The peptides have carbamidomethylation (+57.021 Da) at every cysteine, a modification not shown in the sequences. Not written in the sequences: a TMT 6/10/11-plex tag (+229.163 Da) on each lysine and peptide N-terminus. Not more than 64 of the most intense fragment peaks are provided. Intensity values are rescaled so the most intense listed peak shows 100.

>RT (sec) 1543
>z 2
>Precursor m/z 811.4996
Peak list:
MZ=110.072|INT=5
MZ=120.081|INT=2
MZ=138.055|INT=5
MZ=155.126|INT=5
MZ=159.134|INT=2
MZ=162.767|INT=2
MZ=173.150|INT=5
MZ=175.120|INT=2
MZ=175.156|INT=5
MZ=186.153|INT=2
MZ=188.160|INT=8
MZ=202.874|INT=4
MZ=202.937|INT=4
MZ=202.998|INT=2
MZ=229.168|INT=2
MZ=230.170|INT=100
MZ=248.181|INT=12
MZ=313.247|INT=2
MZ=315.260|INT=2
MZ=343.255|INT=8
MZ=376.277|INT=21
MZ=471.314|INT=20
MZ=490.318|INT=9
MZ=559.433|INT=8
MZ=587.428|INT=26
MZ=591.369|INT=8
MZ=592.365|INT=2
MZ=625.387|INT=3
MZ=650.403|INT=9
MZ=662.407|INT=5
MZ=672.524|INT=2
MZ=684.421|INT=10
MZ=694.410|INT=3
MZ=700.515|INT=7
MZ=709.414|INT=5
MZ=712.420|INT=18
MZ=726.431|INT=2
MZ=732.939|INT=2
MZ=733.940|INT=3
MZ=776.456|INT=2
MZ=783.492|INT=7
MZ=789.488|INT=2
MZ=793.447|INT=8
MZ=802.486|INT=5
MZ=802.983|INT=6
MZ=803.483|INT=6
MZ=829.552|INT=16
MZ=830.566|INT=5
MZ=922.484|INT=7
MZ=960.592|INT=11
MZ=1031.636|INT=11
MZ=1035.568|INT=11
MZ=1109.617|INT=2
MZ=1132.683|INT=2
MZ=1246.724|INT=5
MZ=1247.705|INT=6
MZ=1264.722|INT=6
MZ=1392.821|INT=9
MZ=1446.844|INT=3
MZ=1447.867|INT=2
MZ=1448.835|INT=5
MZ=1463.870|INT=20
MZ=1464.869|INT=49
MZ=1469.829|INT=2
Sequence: KLEMATNK - very strong, 99%
PTMs: only the fixed ones | Chemical formula: C63[13C]12H131N14[15N]3O19S | Theoretical neutral mass: 1620.9841 Da | Mass error: +0.3 ppm | Explained intensity: 50% | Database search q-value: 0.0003 | Protein: Switch-associated protein 70 (SWAP70, Q9UH65) | Organism: Homo sapiens
Peak annotations:
376.277: y1 +K
490.318: y2 +N
591.369: y3 +T
662.407: y4 +A
793.447: y5 +M
922.484: y6 +E
1035.568: y7 +L
587.428: b1 +K
700.515: b2 +L
829.552: b3 +E
960.592: b4 +M
1031.636: b5 +A
1132.683: b6 +T
1246.724: b7 +N
559.433: a1
672.524: a2
802.486: precursor-H2O++
802.983: precursor-NH3++
230.170: intact tag
803.483: precursor-NH3++ iso1

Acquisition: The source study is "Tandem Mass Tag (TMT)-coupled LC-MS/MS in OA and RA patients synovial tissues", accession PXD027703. Sampled organism(s): Homo sapiens. Conditions of this sample: run type: fraction series; material: synovial tissue; mixed groups: rheumatoid arthritis pools and osteoarthritis pools; extract: high pH reversed-phase peptide fraction. Enzyme: trypsin. How were the spectra acquired? On Q Exactive, using HCD.